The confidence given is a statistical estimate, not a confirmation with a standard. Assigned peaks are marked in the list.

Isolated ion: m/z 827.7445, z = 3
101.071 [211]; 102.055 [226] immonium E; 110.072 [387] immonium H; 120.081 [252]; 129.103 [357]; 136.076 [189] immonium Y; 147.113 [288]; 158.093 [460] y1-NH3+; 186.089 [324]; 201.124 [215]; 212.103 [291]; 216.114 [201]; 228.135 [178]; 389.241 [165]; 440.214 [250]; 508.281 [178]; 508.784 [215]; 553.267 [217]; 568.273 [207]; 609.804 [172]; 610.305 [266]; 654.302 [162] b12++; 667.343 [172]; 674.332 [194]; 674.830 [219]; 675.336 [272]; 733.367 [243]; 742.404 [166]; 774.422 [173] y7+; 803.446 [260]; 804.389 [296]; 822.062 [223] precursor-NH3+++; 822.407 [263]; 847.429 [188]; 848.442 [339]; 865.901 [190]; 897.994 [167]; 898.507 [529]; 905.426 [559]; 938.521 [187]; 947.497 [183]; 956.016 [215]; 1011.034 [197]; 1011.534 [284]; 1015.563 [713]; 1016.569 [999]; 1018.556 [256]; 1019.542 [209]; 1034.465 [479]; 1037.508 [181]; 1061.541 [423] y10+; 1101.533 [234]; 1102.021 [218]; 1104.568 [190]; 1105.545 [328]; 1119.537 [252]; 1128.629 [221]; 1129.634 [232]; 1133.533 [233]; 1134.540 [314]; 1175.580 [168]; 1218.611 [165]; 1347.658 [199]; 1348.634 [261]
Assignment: APDHYLETVGSHLGETMGNIIAR
ID confidence: possible, 60%
Other possibilities: none
Measured neutral mass: 2480.212 Da

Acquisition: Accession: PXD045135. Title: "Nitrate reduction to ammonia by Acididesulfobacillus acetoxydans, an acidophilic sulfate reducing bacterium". Sample organism: Acididesulfobacillus acetoxydans. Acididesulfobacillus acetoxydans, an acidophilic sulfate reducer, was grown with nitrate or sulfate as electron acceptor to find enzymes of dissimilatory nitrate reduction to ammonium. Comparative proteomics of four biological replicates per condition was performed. Sample conditions: strain: DSM 29876; material: cells; medium: anoxic basal medium with glycerol and yeast extract; time: mid-exponential phase; treatment: nitrate as electron acceptor (20 mM nitrate). Proteolytic enzyme: trypsin. Measured on Orbitrap Exploris 480 (HCD).